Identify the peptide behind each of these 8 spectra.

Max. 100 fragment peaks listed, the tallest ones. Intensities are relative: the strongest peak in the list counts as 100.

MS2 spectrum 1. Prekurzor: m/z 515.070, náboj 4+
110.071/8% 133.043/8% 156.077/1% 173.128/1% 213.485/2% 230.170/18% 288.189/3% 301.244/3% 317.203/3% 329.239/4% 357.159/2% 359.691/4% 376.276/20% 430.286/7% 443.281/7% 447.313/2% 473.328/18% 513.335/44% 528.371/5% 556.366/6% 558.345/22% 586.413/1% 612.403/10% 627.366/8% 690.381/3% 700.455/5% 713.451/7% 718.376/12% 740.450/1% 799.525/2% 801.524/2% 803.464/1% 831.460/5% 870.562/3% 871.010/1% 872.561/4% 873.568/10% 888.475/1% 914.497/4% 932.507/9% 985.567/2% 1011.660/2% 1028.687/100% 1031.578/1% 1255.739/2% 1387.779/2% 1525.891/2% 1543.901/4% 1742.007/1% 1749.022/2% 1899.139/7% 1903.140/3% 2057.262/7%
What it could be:
#1 (tmt)-K(tmt)VDC(cam)SIYK(tmt)K(tmt) (90%)
Formula: C82[13C]16H165N17[15N]4O23S
Cleavages seen: 2 of 8
Protein's organism: Homo sapiens
Identified fragments:
ion	m/z
y1 +K(tmt)	376.276
b3 +(tmt)-K(tmt)VD	801.524
b5-NH3	1031.578
p	2057.262
imm C(cam)	133.043
whole tag	230.170

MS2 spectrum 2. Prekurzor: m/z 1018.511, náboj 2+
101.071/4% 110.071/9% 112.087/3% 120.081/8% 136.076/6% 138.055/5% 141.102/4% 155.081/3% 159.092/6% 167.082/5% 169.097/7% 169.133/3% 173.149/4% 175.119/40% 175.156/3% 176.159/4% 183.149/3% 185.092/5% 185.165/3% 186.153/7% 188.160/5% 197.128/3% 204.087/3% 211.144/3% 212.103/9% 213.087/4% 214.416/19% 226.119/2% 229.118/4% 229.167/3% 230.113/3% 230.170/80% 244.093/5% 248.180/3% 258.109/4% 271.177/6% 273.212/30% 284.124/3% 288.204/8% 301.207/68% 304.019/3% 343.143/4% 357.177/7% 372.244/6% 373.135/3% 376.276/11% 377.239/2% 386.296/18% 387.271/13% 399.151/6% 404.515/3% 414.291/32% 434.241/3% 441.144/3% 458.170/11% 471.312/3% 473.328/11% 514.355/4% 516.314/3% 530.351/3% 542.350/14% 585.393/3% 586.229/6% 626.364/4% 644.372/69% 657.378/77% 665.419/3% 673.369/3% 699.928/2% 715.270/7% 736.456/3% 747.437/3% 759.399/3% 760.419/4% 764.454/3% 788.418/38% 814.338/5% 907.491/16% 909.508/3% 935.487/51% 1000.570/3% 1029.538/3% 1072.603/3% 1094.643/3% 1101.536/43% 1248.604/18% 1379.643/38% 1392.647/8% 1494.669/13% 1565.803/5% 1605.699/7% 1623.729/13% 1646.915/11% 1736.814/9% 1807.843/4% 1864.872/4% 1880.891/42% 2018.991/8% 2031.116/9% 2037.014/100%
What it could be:
#1 (tmt)-AIQDMFPNMDQEVIR (99%)
Formula: C85[13C]4H143N22[15N]O27S2
Cleavages seen: 12 of 14
Protein's organism: Homo sapiens
Identified fragments:
ion	m/z
y1 +R	175.119
y2 +I	288.204
y3 +V	387.271
y4 +E	516.314
y5 +Q	644.372
y6 +D	759.399
y9 +PNM	1101.536
y10 +F	1248.604
y11 +M	1379.643
y12 +D	1494.669
b1 +(tmt)-A	301.207
b2 +I	414.291
b3 +Q	542.350
b4 +D	657.378
b5 +M	788.418
b6 +F	935.487
b10	1392.647
y2-NH3	271.177
y5-H2O	626.364
y13-NH3	1605.699
a1	273.212
a2	386.296
a3	514.355
a5	760.419
a6	907.491
internal PN	212.103
internal EV	229.118
internal QE-CO	230.113
internal QD	244.093
internal QE	258.109
internal PNM	343.143
internal IQD	357.177
internal DQE	373.135
internal PNMD	458.170
internal PNMDQ	586.229
internal PNMDQE	715.270
imm Q	101.071
imm R-NH3	112.087
imm F	120.081
whole tag	230.170

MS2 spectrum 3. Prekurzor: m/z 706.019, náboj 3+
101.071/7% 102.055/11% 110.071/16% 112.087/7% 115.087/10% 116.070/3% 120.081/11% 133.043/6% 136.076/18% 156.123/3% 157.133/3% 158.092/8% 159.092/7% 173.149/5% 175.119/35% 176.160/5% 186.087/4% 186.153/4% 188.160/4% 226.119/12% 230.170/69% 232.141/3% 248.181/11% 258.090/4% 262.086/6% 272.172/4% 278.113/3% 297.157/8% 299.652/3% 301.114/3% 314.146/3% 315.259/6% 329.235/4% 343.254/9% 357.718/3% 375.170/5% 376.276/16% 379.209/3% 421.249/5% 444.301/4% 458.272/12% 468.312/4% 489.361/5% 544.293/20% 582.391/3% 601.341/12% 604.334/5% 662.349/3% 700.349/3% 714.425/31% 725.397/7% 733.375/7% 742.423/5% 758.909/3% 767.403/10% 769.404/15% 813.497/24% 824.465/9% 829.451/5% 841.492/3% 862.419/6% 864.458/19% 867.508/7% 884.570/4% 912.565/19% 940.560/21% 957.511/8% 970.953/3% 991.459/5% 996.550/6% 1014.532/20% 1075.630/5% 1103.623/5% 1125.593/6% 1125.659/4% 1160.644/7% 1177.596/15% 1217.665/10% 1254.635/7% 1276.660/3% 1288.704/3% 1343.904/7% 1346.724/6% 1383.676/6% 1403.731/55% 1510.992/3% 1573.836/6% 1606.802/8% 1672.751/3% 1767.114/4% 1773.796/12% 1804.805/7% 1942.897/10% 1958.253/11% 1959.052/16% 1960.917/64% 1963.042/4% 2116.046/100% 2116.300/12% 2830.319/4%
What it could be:
#1 (tmt)-LTC(cam)EEEEEK(tmt)MFGR (99%)
Formula: C84[13C]8H148N20[15N]2O30S2
Cleavages seen: 12 of 12
Protein's organism: Homo sapiens
Identified fragments:
ion	m/z
y1 +R	175.119
y2 +G	232.141
y3 +F	379.209
y5 +K(tmt)M	867.508
y6 +E	996.550
y7 +E	1125.593
y8 +E	1254.635
y9 +E	1383.676
y11 +C(cam)E	1672.751
y12 +T	1773.796
b1 +(tmt)-L	343.254
b2 +T	444.301
b3 +C(cam)	604.334
b4 +E	733.375
b5 +E	862.419
b6 +E	991.459
b9 +EEK(tmt)	1606.802
y1-NH3	158.092
a1	315.259
p-NH3+++	700.349
p	2116.046
imm E	102.055
imm R-NH3	112.087
imm F	120.081
imm C(cam)	133.043
whole tag	230.170

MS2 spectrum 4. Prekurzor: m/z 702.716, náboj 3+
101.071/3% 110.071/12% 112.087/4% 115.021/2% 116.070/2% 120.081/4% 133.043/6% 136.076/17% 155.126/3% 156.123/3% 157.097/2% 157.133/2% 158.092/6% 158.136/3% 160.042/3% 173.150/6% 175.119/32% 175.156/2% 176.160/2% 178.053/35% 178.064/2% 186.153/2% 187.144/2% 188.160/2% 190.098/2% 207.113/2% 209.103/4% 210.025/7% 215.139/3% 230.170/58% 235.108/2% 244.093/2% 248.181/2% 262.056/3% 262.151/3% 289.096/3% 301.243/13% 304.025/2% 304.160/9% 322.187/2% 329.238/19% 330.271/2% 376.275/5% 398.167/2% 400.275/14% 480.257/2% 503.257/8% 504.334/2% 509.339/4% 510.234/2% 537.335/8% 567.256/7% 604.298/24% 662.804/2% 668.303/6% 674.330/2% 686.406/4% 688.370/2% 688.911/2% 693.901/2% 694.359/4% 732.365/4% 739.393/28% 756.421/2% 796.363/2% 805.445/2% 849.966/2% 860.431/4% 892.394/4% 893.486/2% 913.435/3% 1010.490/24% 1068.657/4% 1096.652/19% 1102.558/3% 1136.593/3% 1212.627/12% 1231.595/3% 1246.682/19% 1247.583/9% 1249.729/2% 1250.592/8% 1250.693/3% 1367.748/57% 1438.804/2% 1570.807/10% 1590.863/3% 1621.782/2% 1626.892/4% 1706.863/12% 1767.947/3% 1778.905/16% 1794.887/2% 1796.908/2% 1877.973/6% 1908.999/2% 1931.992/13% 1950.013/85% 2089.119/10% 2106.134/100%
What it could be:
#1 (tmt)-VAHSDK(tmt)PGSTSTASFR (99%)
Formula: C85[13C]8H150N24[15N]2O29
Cleavages seen: 10 of 15
Protein's organism: Homo sapiens
Identified fragments:
ion	m/z
y1 +R	175.119
y2 +F	322.187
y4 +AS	480.257
y9	913.435
y10 +P	1010.490
y11 +K(tmt)	1367.748
y14 +HSD	1706.863
b1 +(tmt)-V	329.238
b2 +A	400.275
b3 +H	537.335
b5 +SD	739.393
b6 +K(tmt)	1096.652
b10	1438.804
b12 +ST	1626.892
y1-NH3	158.092
a1	301.243
a3	509.339
a6	1068.657
p	2106.134
imm H	110.071
imm R-NH3	112.087
imm F	120.081
whole tag	230.170

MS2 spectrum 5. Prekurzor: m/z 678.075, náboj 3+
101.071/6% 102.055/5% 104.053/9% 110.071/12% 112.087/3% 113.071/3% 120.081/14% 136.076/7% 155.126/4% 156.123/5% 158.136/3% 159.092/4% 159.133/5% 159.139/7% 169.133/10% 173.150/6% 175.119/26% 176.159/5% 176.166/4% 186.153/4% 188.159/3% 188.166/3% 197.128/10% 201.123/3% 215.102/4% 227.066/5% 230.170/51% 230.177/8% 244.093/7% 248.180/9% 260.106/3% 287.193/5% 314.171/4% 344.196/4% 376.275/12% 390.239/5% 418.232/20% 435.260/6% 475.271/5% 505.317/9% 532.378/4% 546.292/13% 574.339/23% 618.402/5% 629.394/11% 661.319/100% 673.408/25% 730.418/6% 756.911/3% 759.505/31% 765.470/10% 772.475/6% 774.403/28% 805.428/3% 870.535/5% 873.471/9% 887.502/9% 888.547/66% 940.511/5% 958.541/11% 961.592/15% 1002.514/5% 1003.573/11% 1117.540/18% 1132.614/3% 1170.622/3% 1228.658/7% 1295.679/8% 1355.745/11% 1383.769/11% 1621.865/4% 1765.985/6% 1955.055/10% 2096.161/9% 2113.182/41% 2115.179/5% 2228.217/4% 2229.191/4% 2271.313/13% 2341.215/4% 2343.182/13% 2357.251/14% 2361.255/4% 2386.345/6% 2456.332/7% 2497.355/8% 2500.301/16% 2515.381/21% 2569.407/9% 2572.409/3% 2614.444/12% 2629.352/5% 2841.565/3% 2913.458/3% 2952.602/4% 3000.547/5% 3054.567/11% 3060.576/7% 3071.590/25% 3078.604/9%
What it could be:
#1 (tmt)-SSAVVVDAIPVFLEK(tmt) (90%)
Formula: C89[13C]8H160N18[15N]2O26
Cleavages seen: 11 of 14
Protein's organism: Homo sapiens
Identified fragments:
ion	m/z
y1 +K(tmt)	376.275
y2 +E	505.317
y3 +L	618.402
y4 +F	765.470
y6 +PV	961.592
b3 +(tmt)-SSA	475.271
b4 +V	574.339
b5 +V	673.408
b6 +V	772.475
b7 +D	887.502
b8 +A	958.541
imm E	102.055
imm F	120.081
whole tag	230.170

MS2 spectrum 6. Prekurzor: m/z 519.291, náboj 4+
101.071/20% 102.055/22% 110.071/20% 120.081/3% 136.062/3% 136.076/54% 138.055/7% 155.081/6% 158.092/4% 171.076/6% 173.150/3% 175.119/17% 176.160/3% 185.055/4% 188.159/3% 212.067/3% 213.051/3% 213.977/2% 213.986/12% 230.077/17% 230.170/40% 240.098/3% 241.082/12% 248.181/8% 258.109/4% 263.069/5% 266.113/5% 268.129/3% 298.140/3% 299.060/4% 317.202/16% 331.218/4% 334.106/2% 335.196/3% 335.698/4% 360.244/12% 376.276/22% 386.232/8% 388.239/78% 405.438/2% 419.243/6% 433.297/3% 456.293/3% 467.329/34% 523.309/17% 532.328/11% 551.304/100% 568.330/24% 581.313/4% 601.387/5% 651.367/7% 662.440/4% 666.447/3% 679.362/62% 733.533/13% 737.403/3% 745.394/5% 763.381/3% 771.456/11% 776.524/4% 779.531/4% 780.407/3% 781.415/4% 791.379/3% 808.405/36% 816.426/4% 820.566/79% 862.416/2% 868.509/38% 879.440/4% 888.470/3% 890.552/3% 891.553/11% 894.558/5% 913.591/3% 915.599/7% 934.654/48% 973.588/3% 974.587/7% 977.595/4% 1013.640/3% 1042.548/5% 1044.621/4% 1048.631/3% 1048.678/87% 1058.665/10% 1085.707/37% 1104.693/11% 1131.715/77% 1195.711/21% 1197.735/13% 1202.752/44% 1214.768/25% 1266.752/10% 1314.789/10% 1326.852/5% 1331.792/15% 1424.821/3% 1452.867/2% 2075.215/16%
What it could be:
#1 (tmt)-SAYQEAM(ox)DISK(tmt)K(tmt) (99%)
Formula: C82[13C]12H155N18[15N]3O28S
Cleavages seen: 11 of 11
Protein's organism: Homo sapiens
Identified fragments:
ion	m/z
y1 +K(tmt)	376.276
y2 +K(tmt)	733.533
y3 +S	820.566
y4++ +I	467.329
y5 +D	1048.678
y6 +M(ox)	1195.711
y7 +A	1266.752
b1 +(tmt)-S	317.202
b2 +A	388.239
b3 +Y	551.304
b4 +Q	679.362
b5 +E	808.405
b6 +A	879.440
y6-CH4SO	1131.715
y7-CH4SO	1202.752
y8-CH4SO	1331.792
b5-NH3	791.379
b6-NH3	862.416
a2	360.244
a3	523.309
a4	651.367
a5	780.407
internal QE-H2O	240.098
internal QE	258.109
internal M(ox)D	263.069
internal AM(ox)D	334.106
imm Q	101.071
imm E	102.055
imm Y	136.076
whole tag	230.170

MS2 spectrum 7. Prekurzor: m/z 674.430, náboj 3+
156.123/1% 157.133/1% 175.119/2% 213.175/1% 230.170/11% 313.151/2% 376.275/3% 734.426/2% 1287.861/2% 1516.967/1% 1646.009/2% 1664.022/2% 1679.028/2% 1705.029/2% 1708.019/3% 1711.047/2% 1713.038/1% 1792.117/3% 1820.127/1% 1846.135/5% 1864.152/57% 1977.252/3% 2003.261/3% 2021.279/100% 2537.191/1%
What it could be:
#1 (tmt)-LK(tmt)K(tmt)TETQEK(tmt) (90%)
Formula: C79[13C]16H165N17[15N]4O25
Cleavages seen: 4 of 8
Identified fragments:
ion	m/z
y1 +K(tmt)	376.275
y4 +TQE	734.426
y8	1679.028
b5	1287.861
b7 +TQ	1516.967
b8 +E	1646.009
p	2021.279
whole tag	230.170

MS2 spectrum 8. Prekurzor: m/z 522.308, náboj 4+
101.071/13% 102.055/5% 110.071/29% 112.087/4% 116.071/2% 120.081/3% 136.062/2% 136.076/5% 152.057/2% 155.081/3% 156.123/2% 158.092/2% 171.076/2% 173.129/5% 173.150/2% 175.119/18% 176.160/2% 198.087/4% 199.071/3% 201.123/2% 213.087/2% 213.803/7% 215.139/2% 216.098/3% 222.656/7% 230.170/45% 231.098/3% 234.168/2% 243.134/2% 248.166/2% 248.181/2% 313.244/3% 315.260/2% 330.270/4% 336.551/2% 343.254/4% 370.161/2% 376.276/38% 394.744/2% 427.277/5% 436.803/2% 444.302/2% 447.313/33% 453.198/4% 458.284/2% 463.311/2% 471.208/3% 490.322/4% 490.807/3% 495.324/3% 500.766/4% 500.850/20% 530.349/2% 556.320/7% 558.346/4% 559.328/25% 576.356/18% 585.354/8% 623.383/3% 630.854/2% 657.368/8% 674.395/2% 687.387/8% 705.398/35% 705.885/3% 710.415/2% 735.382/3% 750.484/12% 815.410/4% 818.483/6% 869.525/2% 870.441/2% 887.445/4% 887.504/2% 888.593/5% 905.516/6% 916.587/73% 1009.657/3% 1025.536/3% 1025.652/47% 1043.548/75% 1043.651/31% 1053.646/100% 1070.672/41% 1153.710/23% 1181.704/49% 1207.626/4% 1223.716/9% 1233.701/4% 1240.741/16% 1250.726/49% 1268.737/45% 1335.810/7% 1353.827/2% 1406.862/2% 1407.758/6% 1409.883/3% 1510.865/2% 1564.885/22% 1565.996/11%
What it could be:
#1 (tmt)-LTDK(tmt)HQSIEEAK(tmt) (99%)
Formula: C83[13C]12H159N20[15N]3O28
Cleavages seen: 11 of 11
Protein's organism: Homo sapiens
Identified fragments:
ion	m/z
y1 +K(tmt)	376.276
y2 +A	447.313
y3 +E	576.356
y4 +E	705.398
y5 +I	818.483
y6 +S	905.516
b1 +(tmt)-L	343.254
b2 +T	444.302
b3 +D	559.328
b4 +K(tmt)	916.587
b5 +H	1053.646
b6 +Q	1181.704
b7 +S	1268.737
b9 +IE	1510.865
y3-H2O	558.346
y4-H2O	687.387
y6-H2O	887.504
b7-H2O	1250.726
a1	315.260
a4	888.593
a5	1025.652
a6	1153.710
a7	1240.741
internal SI-CO	173.129
internal QS-H2O	198.087
internal SI	201.123
internal IE-CO	215.139
internal QS	216.098
internal IE	243.134
internal K(tmt)H	495.324
internal K(tmt)HQ	623.383
internal K(tmt)HQS	710.415
imm Q	101.071
imm E	102.055
imm H	110.071
whole tag	230.170

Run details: Organism(s): Homo sapiens. Proteins were proteolysed with trypsin. Mass spectrometer used: Q Exactive HF-X. Charge deconvolution was applied to those fragments whose charge was readable.